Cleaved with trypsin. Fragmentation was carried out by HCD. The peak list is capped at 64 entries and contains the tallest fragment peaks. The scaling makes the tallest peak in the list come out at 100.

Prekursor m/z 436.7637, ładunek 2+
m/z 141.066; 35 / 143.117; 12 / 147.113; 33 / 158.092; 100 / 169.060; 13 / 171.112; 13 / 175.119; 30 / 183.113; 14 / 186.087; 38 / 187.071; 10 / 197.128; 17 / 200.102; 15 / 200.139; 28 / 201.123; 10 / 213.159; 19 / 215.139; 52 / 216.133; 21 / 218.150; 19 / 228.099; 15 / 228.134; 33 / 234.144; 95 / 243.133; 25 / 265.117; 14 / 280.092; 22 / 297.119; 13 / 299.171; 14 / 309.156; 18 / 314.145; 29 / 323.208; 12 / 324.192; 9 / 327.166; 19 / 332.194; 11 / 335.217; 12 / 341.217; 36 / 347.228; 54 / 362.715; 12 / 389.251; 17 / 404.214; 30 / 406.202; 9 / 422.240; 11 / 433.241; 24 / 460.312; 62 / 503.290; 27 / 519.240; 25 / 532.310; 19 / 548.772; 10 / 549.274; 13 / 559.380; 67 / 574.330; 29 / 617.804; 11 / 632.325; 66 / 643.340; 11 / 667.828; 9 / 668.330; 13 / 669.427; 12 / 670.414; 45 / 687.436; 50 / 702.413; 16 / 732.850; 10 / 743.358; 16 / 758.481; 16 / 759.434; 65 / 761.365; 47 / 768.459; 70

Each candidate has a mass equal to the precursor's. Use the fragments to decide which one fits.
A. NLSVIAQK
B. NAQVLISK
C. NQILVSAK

B, that is, NAQVLISK.

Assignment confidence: confident
Labelled peaks:
* 158.092 = a2
* 234.144 = y2
* 559.380 = y5
* 460.312 = y4
* 347.228 = y3
* 687.436 = y6
* 670.414 = y6-NH3
* 186.087 = b2
* 341.217 = int. QVL
* 147.113 = y1
* 314.145 = b3
* 216.133 = y2-H2O
* 758.481 = y7
* 299.171 = int. AQV
* 297.119 = b3-NH3
* 169.060 = b2-NH3
* 335.217 = y6-H2O++
* 669.427 = y6-H2O